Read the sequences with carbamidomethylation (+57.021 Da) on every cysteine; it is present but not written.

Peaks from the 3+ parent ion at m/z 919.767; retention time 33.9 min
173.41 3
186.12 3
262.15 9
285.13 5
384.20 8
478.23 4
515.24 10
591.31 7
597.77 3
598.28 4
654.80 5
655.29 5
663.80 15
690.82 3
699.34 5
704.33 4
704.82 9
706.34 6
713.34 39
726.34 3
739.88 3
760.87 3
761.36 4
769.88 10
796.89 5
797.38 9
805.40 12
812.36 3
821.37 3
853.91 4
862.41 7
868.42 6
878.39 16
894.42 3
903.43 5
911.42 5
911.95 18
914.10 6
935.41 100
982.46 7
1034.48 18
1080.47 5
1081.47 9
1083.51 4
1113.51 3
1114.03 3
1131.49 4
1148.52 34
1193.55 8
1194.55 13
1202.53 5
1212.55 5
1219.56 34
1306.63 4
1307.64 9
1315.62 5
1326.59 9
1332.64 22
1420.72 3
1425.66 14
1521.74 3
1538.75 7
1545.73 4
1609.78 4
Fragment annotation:
262.15: y2+
478.23: y4+
591.31: y5+
706.34: y6+
821.37: y7+
878.39: y8+
935.41: y9+
1034.48: y10+
1148.52: y11+
1219.56: y12+
1332.64: y13+
285.13: b2+
384.20: b3+
515.24: b4+
726.34: b6+
797.38: b7+
868.42: b8+
982.46: b9+
1083.51: b10+
1212.55: b11+
1326.59: b12+
663.80: b12++
1425.66: b13+
713.34: b13++
1538.75: b14+
769.88: b14++
1609.78: b15+
805.40: b15++
862.41: b16++
911.95: b17++
1131.49: y11-NH3+
1202.53: y12-NH3+
1315.62: y13-NH3+
597.77: b11-H2O++
704.33: b13-H2O++
704.82: b13-NH3++
760.87: b14-H2O++
761.36: b14-NH3++
853.91: b16-NH3++
903.43: b17-NH3++
914.10: prec-NH3+++
598.28: b11-H2O++ 13C
Peptide call: FHVMPNAANTENVLANVGGDDITDSR (very high)
PTMs: none
Theoretical neutral mass: 2756.2824 Da
Protein: aminomethyltransferase (gcvT, A0A0D8FXL8)
Organism: Ferrimicrobium acidiphilum

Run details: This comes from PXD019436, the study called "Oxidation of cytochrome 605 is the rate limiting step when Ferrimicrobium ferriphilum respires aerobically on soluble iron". The analysed material came from Ferrimicrobium acidiphilum DSM 19497. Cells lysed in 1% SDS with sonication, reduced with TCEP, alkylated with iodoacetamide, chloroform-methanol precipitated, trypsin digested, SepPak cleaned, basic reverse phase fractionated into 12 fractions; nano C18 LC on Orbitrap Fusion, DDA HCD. The sample: strain: DSM 19497; material: cells. Proteolysis: trypsin. For these measurements the instrument was Orbitrap Fusion and fragmentation was done by HCD.